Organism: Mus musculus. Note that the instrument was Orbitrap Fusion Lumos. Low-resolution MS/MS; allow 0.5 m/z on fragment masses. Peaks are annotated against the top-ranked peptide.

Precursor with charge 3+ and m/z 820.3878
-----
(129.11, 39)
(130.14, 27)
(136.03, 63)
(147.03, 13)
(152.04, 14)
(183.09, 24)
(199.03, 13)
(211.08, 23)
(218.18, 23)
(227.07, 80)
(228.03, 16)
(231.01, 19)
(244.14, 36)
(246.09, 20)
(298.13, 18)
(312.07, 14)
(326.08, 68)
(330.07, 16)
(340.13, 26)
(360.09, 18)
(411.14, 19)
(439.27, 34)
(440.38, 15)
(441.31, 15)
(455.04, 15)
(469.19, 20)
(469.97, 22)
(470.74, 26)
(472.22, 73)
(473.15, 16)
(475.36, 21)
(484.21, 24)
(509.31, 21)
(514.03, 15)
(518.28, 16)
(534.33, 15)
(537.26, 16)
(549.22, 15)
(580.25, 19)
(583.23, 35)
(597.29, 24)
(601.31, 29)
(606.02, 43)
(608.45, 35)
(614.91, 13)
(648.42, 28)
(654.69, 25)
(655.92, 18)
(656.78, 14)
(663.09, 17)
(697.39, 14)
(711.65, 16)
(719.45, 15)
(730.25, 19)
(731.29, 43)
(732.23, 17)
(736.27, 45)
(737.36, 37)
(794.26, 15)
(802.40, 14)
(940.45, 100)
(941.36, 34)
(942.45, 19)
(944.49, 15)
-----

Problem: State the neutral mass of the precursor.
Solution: With 1.00728 as the proton mass, (m/z − 1.00728) × 3 = 2458.142 Da.

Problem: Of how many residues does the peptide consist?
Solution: 20 residues.

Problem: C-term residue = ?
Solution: Lysine (K)

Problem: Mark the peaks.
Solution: {"147.03": "y1 +K", "246.09": "y2 +V", "472.22": "y4 +PE", "601.31": "y5 +E", "730.25": "y6 +E", "940.45": "y8 +PL", "470.74": "y8 2+", "244.14": "b2 +SR", "129.11": "y1-H2O", "227.07": "b2-NH3", "509.31": "b5-H3PO4", "608.45": "b6-H3PO4", "736.27": "b7-H3PO4", "597.29": "b10-H3PO4 2+", "654.69": "b11-H3PO4 2+", "711.65": "b12-H3PO4 2+", "473.15": "y4 13C", "941.36": "y8 13C"}

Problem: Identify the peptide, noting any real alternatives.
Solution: SRPVS[Phospho]VKT[Phospho]FEDIPLEEPEVK
Certainty: 0.98

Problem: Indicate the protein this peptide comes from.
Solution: Vascular endothelial growth factor receptor 2 (Kdr, P35918), residues 1229 to 1248.

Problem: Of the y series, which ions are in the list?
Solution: y1, y2, y4, y5, y6 and y8.